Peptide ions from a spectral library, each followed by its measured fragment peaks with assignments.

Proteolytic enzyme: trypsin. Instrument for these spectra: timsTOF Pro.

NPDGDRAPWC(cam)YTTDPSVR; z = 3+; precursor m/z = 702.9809
<peaks>
284.14 [0.040] internal-PW
306.64 [0.085]
355.67 [0.042]
370.69 [0.038]
372.21 [0.036]
376.08 [0.051]
385.67 [0.037]
394.22 [0.034]
402.69 [0.038]
405.21 [0.034]
416.70 [0.034]
418.20 [0.039]
425.20 [0.056]
439.20 [0.034]
448.20 [0.039]
453.70 [0.039]
454.22 [0.050]
454.68 [0.049]
455.21 [0.042]
458.27 [1.000] y4
466.77 [0.043]
467.20 [0.039]
475.71 [0.043]
488.21 [0.067]
492.70 [0.036]
507.71 [0.045]
514.22 [0.070]
520.82 [0.034]
523.71 [0.054]
555.28 [0.081] y5-H2O
563.24 [0.042]
565.28 [0.034]
571.24 [0.162]
573.30 [0.227] y5
586.39 [0.035]
587.72 [0.040]
604.62 [0.049]
604.74 [0.050]
607.27 [0.034]
608.74 [0.050]
612.27 [0.104] internal-PDGDRA
621.58 [0.037]
628.59 [0.052]
641.23 [0.062]
645.35 [0.036]
650.23 [0.044]
650.26 [0.172]
668.63 [0.036]
674.34 [0.458] y6
674.38 [0.055]
678.27 [0.034]
681.29 [0.047]
681.33 [0.038]
683.31 [0.049]
685.95 [0.039]
690.97 [0.047]
696.61 [0.036]
696.97 [0.081] prec-H2O(3+)
698.30 [0.057]
701.35 [0.037]
709.28 [0.067] b7-NH3
728.29 [0.048]
747.30 [0.049]
749.31 [0.040]
754.82 [0.053]
755.92 [0.041]
759.66 [0.042]
761.42 [0.048]
774.36 [0.043]
775.40 [0.614] y7
775.42 [0.036]
798.31 [0.035]
864.41 [0.037]
875.34 [0.037]
881.91 [0.042] y15-H2O(2+)
895.39 [0.055]
932.39 [0.107]
935.92 [0.040]
938.45 [0.615] y8
953.90 [0.036]
960.95 [0.046]
993.42 [0.046]
1079.47 [0.046]
1096.41 [0.042]
1098.49 [0.141] y9
1107.43 [0.136]
1133.46 [0.071]
1150.43 [0.090]
1163.93 [0.042]
1169.47 [0.243] b10
1176.50 [0.036]
1379.53 [0.102]
1419.57 [0.172]
1535.60 [0.072]
1615.59 [0.122]
1651.69 [0.087]
1780.80 [0.364] y15
1895.83 [0.646] y16
1992.87 [0.387] y17
2072.88 [0.389]
</peaks>
Est. probability: 99%